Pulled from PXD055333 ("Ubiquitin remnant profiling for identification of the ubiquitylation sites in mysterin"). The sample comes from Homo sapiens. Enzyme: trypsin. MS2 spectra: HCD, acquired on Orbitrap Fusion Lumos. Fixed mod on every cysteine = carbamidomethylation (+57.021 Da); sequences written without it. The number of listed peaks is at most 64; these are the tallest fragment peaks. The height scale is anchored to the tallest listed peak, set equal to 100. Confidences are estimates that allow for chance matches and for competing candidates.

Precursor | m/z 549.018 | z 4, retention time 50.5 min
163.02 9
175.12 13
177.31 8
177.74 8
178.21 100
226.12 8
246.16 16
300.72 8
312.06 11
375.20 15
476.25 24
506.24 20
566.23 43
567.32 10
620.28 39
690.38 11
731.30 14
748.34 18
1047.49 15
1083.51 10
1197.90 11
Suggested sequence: HEANNPQLK(+114.04)EGLQNMEAR
Confidence: probable
PTMs: a diglycine remnant of ubiquitin on K9
Formula: C89H145N31O32S
Calculated monoisotopic mass: 2192.0393 Da
Cleavages seen: 8 of 17
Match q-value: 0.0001
Observed mass: 2192.043 Da
Order not shown by the fragments: H1-N5, P6-K9, E10-L12
Peak labels:
  566.23 b5+
  620.28 y5+
  506.24 y4+
  748.34 y6+
  246.16 y2+
  375.20 y3+
  1047.49 y9+
  731.30 y6-NH3+
  175.12 y1+
  226.12 int. PQ